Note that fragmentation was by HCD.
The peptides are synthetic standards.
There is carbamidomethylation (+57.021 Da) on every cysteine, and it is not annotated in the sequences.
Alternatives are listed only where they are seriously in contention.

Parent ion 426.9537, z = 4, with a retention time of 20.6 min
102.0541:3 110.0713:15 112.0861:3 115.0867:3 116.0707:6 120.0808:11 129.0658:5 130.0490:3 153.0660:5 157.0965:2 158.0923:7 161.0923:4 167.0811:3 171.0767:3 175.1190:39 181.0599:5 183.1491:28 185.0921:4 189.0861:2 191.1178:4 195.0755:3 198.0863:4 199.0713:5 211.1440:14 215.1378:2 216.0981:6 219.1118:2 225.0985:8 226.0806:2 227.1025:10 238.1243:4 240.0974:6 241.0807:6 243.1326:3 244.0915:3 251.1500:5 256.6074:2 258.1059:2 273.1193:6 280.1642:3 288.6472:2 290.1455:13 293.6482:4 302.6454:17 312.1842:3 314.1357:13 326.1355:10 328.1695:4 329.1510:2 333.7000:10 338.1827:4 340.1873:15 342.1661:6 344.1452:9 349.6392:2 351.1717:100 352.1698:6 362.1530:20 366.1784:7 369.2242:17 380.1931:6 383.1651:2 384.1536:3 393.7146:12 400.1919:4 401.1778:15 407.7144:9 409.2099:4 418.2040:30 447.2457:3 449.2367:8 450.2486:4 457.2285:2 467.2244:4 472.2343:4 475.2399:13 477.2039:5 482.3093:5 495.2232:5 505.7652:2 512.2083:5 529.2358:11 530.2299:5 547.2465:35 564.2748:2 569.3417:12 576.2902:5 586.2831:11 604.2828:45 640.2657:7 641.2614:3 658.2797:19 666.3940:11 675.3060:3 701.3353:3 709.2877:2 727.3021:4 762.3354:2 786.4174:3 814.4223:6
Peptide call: HSHLEPLESQEQDR (confident)
PTMs: none; Elemental formula: C70H109N23O27; Error: -0.4 ppm; Bonds covered: 12 of 13; Residues the ladder does not order: H1-S2
Matched peaks:
- 175.12: y1
- 290.15: y2
- 418.20: y3
- 547.25: y4
- 675.31: y5
- 762.34: y6
- 225.10: b2
- 362.15: b3
- 475.24: b4
- 238.12: b4++
- 604.28: b5
- 302.65: b5++
- 701.34: b6
- 351.17: b6++
- 814.42: b7
- 407.71: b7++
- 472.23: b8++
- 158.09: y1-NH3
- 273.12: y2-NH3
- 400.19: y3-H2O
- 401.18: y3-NH3
- 529.24: y4-H2O
- 658.28: y5-NH3
- 329.15: y5-H2O++
- 344.15: b3-H2O
- 457.23: b4-H2O
- 342.17: b6-H2O++
- 447.25: a4
- 576.29: a5
- 183.15: PL-CO internal
- 198.09: SQ-H2O internal
- 211.14: PL internal
- 215.14: LE-CO internal
- 216.10: SQ internal
- 227.10: EP internal
- 240.10: QE-H2O internal
- 243.13: LE internal
- 244.09: QD internal
- 251.15: HL internal
- 258.11: QE internal
- 338.18: SHL internal
- 340.19: LEP internal
- 380.19: HLE internal
- 467.22: SHLE internal
- 102.05: imm E
- 110.07: imm H
- 112.09: imm R-NH3